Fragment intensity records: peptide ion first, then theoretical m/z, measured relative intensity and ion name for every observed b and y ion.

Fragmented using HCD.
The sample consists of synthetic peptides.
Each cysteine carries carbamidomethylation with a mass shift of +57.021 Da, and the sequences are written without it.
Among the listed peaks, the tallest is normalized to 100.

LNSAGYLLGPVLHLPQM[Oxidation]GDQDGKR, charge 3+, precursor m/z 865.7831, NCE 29
[175.119:37.5][y1+] [228.134:23.1][b2+] [315.166:16.9][b3+] [360.235:32.4][y3+] [386.203:14.6][b4+] [443.225:9.5][b5+] [574.262:15.0][y10++] [603.321:16.2][y5+] [606.288:17.5][b6+] [699.333:13.8][y12++]
[719.372:21.9][b7+] [755.875:8.2][y13++] [832.456:13.2][b8+] [853.936:23.4][y15++] [882.446:82.3][y16++] [889.478:9.6][b9+] [938.989:59.1][y17++] [939.501:100.0][b18++] [995.531:29.5][y18++] [1077.062:9.2][y19++]
[1105.573:28.5][y20++] [1147.516:47.5][y10+] [1184.608:11.3][y22++] [1260.600:13.1][y11+]

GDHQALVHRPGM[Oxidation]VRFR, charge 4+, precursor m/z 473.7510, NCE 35
[161.597:4.3][y2++] [173.056:10.9][b2+] [175.119:45.5][y1+] [310.115:48.5][b3+] [322.187:6.6][y2+] [345.527:6.1][y8+++] [391.211:7.4][y6++] [391.214:7.4][y9+++] [424.237:14.0][y10+++] [438.173:14.7][b4+]
[439.737:29.3][y7++] [461.931:28.7][y11+++] [485.610:98.2][y12+++] [509.210:13.7][b5+] [524.272:7.1][b14+++] [528.296:100.0][y13+++] [573.983:8.8][y14+++] [586.317:14.8][y9++] [622.294:17.6][b6+] [692.393:15.7][y11++]
[727.912:11.4][y12++]

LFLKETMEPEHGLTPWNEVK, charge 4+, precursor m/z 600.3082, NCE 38
[147.113:61.1][y1+] [246.181:69.3][y2+] [261.160:80.6][b2+] [374.244:10.1][b3+] [375.224:17.6][y3+] [386.703:40.0][y6++] [437.223:5.4][y11+++] [437.227:5.4][y7++] [489.267:67.9][y4+] [502.339:3.6][b4+]
[590.809:42.0][y10++] [631.381:9.8][b5+] [655.330:2.2][y11++] [675.336:41.3][b17+++] [675.346:41.3][y5+] [675.663:6.0][y17+++] [678.337:8.6][b11++] [703.857:35.2][y12++] [706.848:19.7][b12++] [718.351:2.1][b18+++]
[732.429:14.8][b6+] [751.373:3.1][b19+++] [763.390:8.3][b13++] [768.378:4.3][y13++] [772.399:100.0][y6+] [813.913:4.5][b14++] [863.470:7.4][b7+] [873.446:25.5][y7+] [884.422:9.3][y15++] [948.943:9.4][y16++]
[986.531:10.0][y8+] [992.512:8.3][b8+] [1012.991:6.0][y17++] [1043.552:35.9][y9+] [1180.611:8.9][y10+] [1218.608:6.6][b10+] [1309.654:3.4][y11+] [1406.706:10.9][y12+]

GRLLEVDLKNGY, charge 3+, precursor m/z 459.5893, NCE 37
[182.081:30.3][y1+] [214.130:20.6][b2+] [239.103:14.0][y2+] [327.214:22.8][b3+] [353.146:5.7][y3+] [440.298:39.1][b4+] [481.241:24.8][y4+] [569.341:100.0][b5+] [594.325:8.8][y5+] [668.409:6.1][b6+]
[709.352:11.6][y6+] [783.436:17.9][b7+]

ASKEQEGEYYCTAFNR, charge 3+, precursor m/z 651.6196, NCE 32
[159.076:4.6][b2+] [175.119:15.5][y1+] [287.171:3.4][b3+] [289.162:9.1][y2+] [384.677:5.1][y6++] [416.214:4.5][b4+] [430.193:3.3][b8++] [436.230:36.2][y3+] [466.208:1.5][y7++] [507.267:49.3][y4+]
[544.273:5.9][b5+] [608.315:87.9][y5+] [673.315:9.1][b6+] [730.337:5.5][b7+] [768.346:100.0][y6+] [859.379:25.7][b8+] [931.409:40.0][y7+] [1022.443:19.8][b9+] [1094.472:10.3][y8+] [1185.506:3.5][b10+]
[1280.536:1.3][y10+]

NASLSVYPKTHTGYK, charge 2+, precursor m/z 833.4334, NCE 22
[147.113:3.8][y1+] [186.087:15.8][b2+] [273.119:7.8][b3+] [367.198:19.6][y3+] [386.203:8.1][b4+] [468.245:9.2][y4+] [473.235:14.6][b5+] [572.304:17.7][b6+] [605.304:6.8][y5+] [640.835:18.5][y11++]
[697.377:30.6][y12++] [706.352:7.1][y6+] [735.367:21.4][b7+] [740.893:52.6][y13++] [760.381:41.7][b14++] [931.500:100.0][y8+] [1094.563:97.0][y9+] [1193.631:30.2][y10+] [1280.663:52.4][y11+] [1393.747:8.9][y12+]

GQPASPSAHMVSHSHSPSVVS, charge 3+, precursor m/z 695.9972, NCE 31
[106.050:4.7][y1+] [186.087:100.0][b2+] [205.118:24.2][y2+] [354.177:3.7][b4+] [441.209:2.5][b5+] [488.271:27.0][y5+] [512.246:2.6][y10++] [575.304:8.4][y6+] [696.331:24.4][b8+] [756.344:13.0][b15++]
[799.860:24.5][b16++] [823.391:27.6][y16++] [848.386:2.8][b17++] [866.907:21.2][y17++] [902.426:9.2][y18++] [936.453:5.5][y9+] [950.952:87.5][y19++] [1023.485:11.2][y10+] [1122.554:7.9][y11+] [1253.594:3.9][y12+]
[1390.653:4.9][y13+]

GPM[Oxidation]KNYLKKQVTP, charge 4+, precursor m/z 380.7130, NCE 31
[116.071:100.0][y1+] [155.081:9.9][b2+] [217.118:4.5][y2+] [302.117:2.0][b3+] [406.912:5.7][y10+++] [430.212:3.3][b4+] [474.752:3.9][b8++] [544.255:2.8][b5+] [602.829:3.6][b10++] [707.318:5.1][b6+]

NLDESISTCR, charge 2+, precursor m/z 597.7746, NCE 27
[175.119:2.5][y1+] [228.134:36.6][b2+] [335.150:4.0][y2+] [343.161:10.9][b3+] [426.698:0.5][y7++] [436.197:9.7][y3+] [472.204:5.8][b4+] [523.229:40.9][y4+] [540.753:3.3][y9++] [559.236:3.9][b5+]
[636.313:18.0][y5+] [672.320:1.3][b6+] [723.345:31.0][y6+] [759.352:0.5][b7+] [852.388:29.1][y7+] [967.415:100.0][y8+]

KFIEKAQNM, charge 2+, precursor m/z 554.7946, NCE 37
[150.058:64.4][y1+] [264.101:97.8][y2+] [276.171:62.4][b2+] [359.218:8.9][b6++] [389.255:50.1][b3+] [392.160:22.9][y3+] [463.197:11.8][y4+] [518.297:79.2][b4+] [591.292:100.0][y5+] [646.392:22.7][b5+]
[720.334:71.1][y6+] [833.419:94.1][y7+] [845.488:26.7][b7+] [980.487:50.0][y8+]

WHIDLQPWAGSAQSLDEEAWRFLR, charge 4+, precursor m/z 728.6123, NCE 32
[175.119:6.3][y1+] [288.203:0.6][y2+] [324.146:17.2][b2+] [333.174:1.2][b5++] [397.203:8.1][b6++] [424.748:1.9][y6++] [435.271:2.0][y3+] [437.230:9.5][b3+] [445.730:7.4][b7++] [489.269:1.4][y7++]
[538.769:4.4][b8++] [552.257:12.1][b4+] [553.791:13.1][y8++] [574.288:3.9][b9++] [602.799:2.0][b10++] [611.304:4.7][y9++] [665.341:17.5][b5+] [667.846:4.8][y10++] [674.666:0.7][y17+++] [707.017:13.9][y18+++]
[711.362:19.8][y11++] [775.392:17.5][y12++] [793.399:59.0][b6+] [810.910:15.2][y13++] [848.489:1.2][y6+] [854.426:16.0][y14++] [882.937:100.0][y15++] [890.452:4.0][b7+] [918.455:93.1][y16++] [977.532:1.1][y7+]
[1011.495:15.6][y17++] [1060.021:20.1][y18++] [1076.531:2.1][b8+] [1106.574:3.3][y8+] [1147.568:1.0][b9+] [1204.590:1.9][b10+]

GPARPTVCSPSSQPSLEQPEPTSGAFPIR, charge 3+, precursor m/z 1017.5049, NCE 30
[175.119:3.8][y1+] [226.119:2.1][b3+] [382.220:7.2][b4+] [385.256:16.6][y3+] [420.213:1.0][b8++] [463.729:2.1][b9++] [473.261:14.9][y9++] [512.256:1.8][b10++] [532.324:5.9][y4+] [555.772:2.7][b11++]
[580.320:2.1][b6+] [586.309:12.5][y11++] [599.288:3.6][b12++] [603.361:1.1][y5+] [650.338:2.7][y12++] [660.383:6.5][y6+] [663.317:11.1][b13++] [679.389:7.9][b7+] [711.843:2.5][b14++] [747.415:6.0][y7+]
[755.359:3.6][b15++] [811.901:5.7][b16++] [839.419:7.4][b8+] [848.462:3.8][y8+] [863.444:17.6][y16++] [876.423:8.5][b17++] [926.451:21.9][b9+] [927.473:8.8][y17++] [940.452:14.6][b18++] [945.515:47.9][y9+]
[988.978:1.5][b19++] [1053.500:2.3][b20++] [1063.032:3.5][y20++] [1074.558:6.1][y10+] [1110.536:6.3][b11+] [1171.611:100.0][y11+] [1197.568:6.6][b12+] [1299.669:15.1][y12+] [1325.627:41.3][b13+] [1428.712:14.4][y13+]
[1509.711:2.8][b15+] [1541.796:2.1][y14+] [1622.796:1.5][b16+] [1628.828:1.3][y15+] [1725.881:9.8][y16+] [1751.838:3.8][b17+] [1879.897:3.5][b18+]